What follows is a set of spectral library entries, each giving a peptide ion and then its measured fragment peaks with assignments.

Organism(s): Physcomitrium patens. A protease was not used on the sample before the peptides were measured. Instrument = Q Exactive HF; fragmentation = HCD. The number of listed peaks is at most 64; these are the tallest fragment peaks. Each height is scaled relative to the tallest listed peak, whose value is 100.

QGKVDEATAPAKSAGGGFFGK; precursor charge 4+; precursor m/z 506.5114
MZ 157.13 | int 3.9
MZ 169.10 | int 6.1 | id internal AP
MZ 173.09 | int 6.5 | id internal AT
MZ 178.19 | int 6.8
MZ 178.20 | int 17.0
MZ 186.12 | int 5.9 | id y2-H2O
MZ 197.13 | int 4.4
MZ 200.14 | int 3.8 | id internal AK
MZ 202.11 | int 4.4
MZ 204.13 | int 10.4 | id y2
MZ 286.18 | int 9.7
MZ 297.19 | int 11.1 | id internal PAK
MZ 351.20 | int 7.9 | id y3
MZ 355.68 | int 6.6 | id b7-H2O++
MZ 364.68 | int 6.9 | id b7++
MZ 375.20 | int 32.2 | id y12+++
MZ 384.74 | int 4.3
MZ 396.22 | int 6.1 | id b4-NH3
MZ 397.20 | int 5.7
MZ 397.69 | int 7.6
MZ 406.20 | int 8.5 | id b8-H2O++
MZ 406.73 | int 5.5
MZ 415.21 | int 3.8 | id b8++
MZ 419.21 | int 8.3
MZ 432.72 | int 4.0
MZ 433.21 | int 3.9
MZ 436.26 | int 5.5
MZ 441.72 | int 5.0 | id b9-H2O++
MZ 478.25 | int 11.0 | id y10++
MZ 488.25 | int 5.2
MZ 494.60 | int 3.6
MZ 497.51 | int 9.1
MZ 497.76 | int 13.3
MZ 498.01 | int 14.6
MZ 499.95 | int 38.9
MZ 502.01 | int 4.9 | id parent-H2O++++
MZ 502.26 | int 9.0 | id parent-NH3++++
MZ 511.25 | int 6.8 | id b5-NH3
MZ 513.77 | int 5.1 | id y11++
MZ 553.29 | int 4.0 | id y12-H2O++
MZ 562.30 | int 100.0 | id y12++
MZ 582.29 | int 3.6
MZ 597.82 | int 26.9 | id y13++
MZ 601.34 | int 4.0
MZ 601.84 | int 4.6
MZ 640.29 | int 8.1 | id b6-NH3
MZ 648.34 | int 15.9 | id y14++
MZ 648.84 | int 17.5 | id y14++ iso1
MZ 657.32 | int 6.7 | id b6
MZ 659.35 | int 3.7
MZ 669.34 | int 21.6 | id y7
MZ 683.86 | int 4.4 | id y15++
MZ 685.39 | int 5.1
MZ 711.33 | int 8.6 | id b7-NH3
MZ 728.36 | int 6.2 | id b7
MZ 728.43 | int 3.6
MZ 740.37 | int 13.3 | id y8
MZ 794.37 | int 8.1
MZ 809.40 | int 4.0 | id y9-H2O
MZ 826.43 | int 4.8
MZ 827.41 | int 34.0 | id y9
MZ 920.46 | int 3.6
MZ 955.50 | int 10.1 | id y10
MZ 1026.54 | int 4.6 | id y11
Confidence in the match: very high

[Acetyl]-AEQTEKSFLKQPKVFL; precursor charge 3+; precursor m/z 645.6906
MZ 178.20 | int 57.4
MZ 178.21 | int 11.6
MZ 202.11 | int 11.2
MZ 216.12 | int 29.5
MZ 226.15 | int 45.3 | id internal PK
MZ 240.10 | int 15.5 | id internal EQ-H2O
MZ 243.10 | int 26.3 | id b2
MZ 258.11 | int 21.0 | id internal EQ
MZ 279.17 | int 100.0 | id y2
MZ 325.22 | int 19.5 | id internal PKV
MZ 334.20 | int 12.7
MZ 343.20 | int 15.2
MZ 396.20 | int 12.2
MZ 400.23 | int 34.1
MZ 414.21 | int 13.7
MZ 416.23 | int 32.2
MZ 418.25 | int 12.7
MZ 434.24 | int 15.9
MZ 472.20 | int 12.7 | id b4
MZ 472.29 | int 11.7 | id internal PKVF
MZ 543.97 | int 13.3
MZ 564.99 | int 12.4 | id y14+++
MZ 583.24 | int 20.6 | id b5-H2O
MZ 592.66 | int 22.3
MZ 593.00 | int 26.6
MZ 596.66 | int 11.8
MZ 602.00 | int 34.8
MZ 602.33 | int 47.8
MZ 603.39 | int 73.3 | id y5
MZ 608.00 | int 20.5
MZ 608.34 | int 25.0
MZ 634.35 | int 11.7
MZ 639.69 | int 13.9 | id parent-H2O+++
MZ 640.02 | int 31.3 | id parent-NH3+++
MZ 640.35 | int 43.3 | id parent-NH3+++ iso1
MZ 666.84 | int 23.3 | id b11++
MZ 699.40 | int 14.7
MZ 713.43 | int 17.1
MZ 714.42 | int 24.2 | id y6-NH3
MZ 717.41 | int 15.1
MZ 728.45 | int 12.4
MZ 731.45 | int 20.4 | id y6
MZ 732.44 | int 22.6 | id y12++
MZ 772.42 | int 11.9
MZ 779.42 | int 36.5 | id b13++
MZ 781.94 | int 12.3
MZ 782.96 | int 48.6 | id y13++
MZ 798.37 | int 14.9 | id b7-H2O
MZ 815.46 | int 15.9
MZ 816.38 | int 22.1 | id b7
MZ 819.95 | int 24.6 | id b14-H2O++
MZ 820.45 | int 38.1 | id b14-NH3++
MZ 828.95 | int 54.0 | id b14++
MZ 838.48 | int 25.0 | id y14-NH3++
MZ 845.96 | int 11.7
MZ 846.99 | int 29.8 | id y14++
MZ 859.54 | int 29.3 | id y7
MZ 902.49 | int 21.2 | id b15++
MZ 911.50 | int 15.0 | id y15++
MZ 962.53 | int 12.1
MZ 963.45 | int 22.7 | id b8
MZ 1076.52 | int 11.4 | id b9
MZ 1204.62 | int 19.6 | id b10
MZ 1332.69 | int 11.2 | id b11
Confidence in the match: very high

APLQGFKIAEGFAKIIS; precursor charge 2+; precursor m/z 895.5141
MZ 148.09 | int 3.5
MZ 148.10 | int 6.8
MZ 148.11 | int 3.6
MZ 169.10 | int 8.4 | id b2
MZ 178.20 | int 3.2
MZ 178.21 | int 3.7
MZ 185.09 | int 4.9
MZ 197.16 | int 3.1
MZ 200.14 | int 11.4 | id internal AK
MZ 256.13 | int 16.5
MZ 264.17 | int 3.1 | id b3-H2O
MZ 282.18 | int 5.2 | id b3
MZ 327.17 | int 21.4
MZ 339.20 | int 4.6 | id internal PLQ
MZ 398.20 | int 12.9
MZ 410.24 | int 10.3 | id b4
MZ 460.31 | int 4.7 | id y4
MZ 517.31 | int 3.5
MZ 527.25 | int 9.1
MZ 528.25 | int 9.5
MZ 531.35 | int 3.2 | id y5
MZ 598.28 | int 7.6
MZ 599.29 | int 7.9
MZ 614.33 | int 6.1 | id b6
MZ 630.34 | int 4.6 | id b12++
MZ 651.86 | int 5.0
MZ 665.86 | int 11.3 | id b13++
MZ 694.39 | int 3.3
MZ 717.39 | int 4.2
MZ 729.91 | int 41.8 | id b14++
MZ 742.43 | int 7.0 | id b7
MZ 750.93 | int 7.0
MZ 772.45 | int 15.4
MZ 777.45 | int 20.6 | id b15-H2O++
MZ 786.45 | int 100.0 | id b15++
MZ 807.48 | int 3.9
MZ 829.00 | int 8.1
MZ 830.48 | int 4.1
MZ 842.99 | int 54.3 | id b16++
MZ 855.51 | int 9.1 | id b8
MZ 874.49 | int 3.3
MZ 886.51 | int 5.9 | id parent-H2O++
MZ 926.55 | int 7.3 | id b9
MZ 935.52 | int 3.3 | id y9
MZ 943.53 | int 3.7
MZ 944.53 | int 4.2
MZ 945.53 | int 5.2
MZ 1015.57 | int 4.6
MZ 1044.60 | int 3.7
MZ 1049.58 | int 4.6
MZ 1055.59 | int 11.2 | id b10
MZ 1086.59 | int 3.4
MZ 1112.61 | int 3.4 | id b11
MZ 1119.62 | int 4.0
MZ 1162.65 | int 5.3
MZ 1217.64 | int 5.0
MZ 1259.68 | int 14.5 | id b12
MZ 1275.74 | int 7.2
MZ 1290.72 | int 7.1
MZ 1330.72 | int 31.0 | id b13
MZ 1347.74 | int 6.2
MZ 1380.79 | int 6.1 | id y13
MZ 1403.80 | int 4.3
MZ 1458.81 | int 5.5 | id b14
Confidence in the match: very high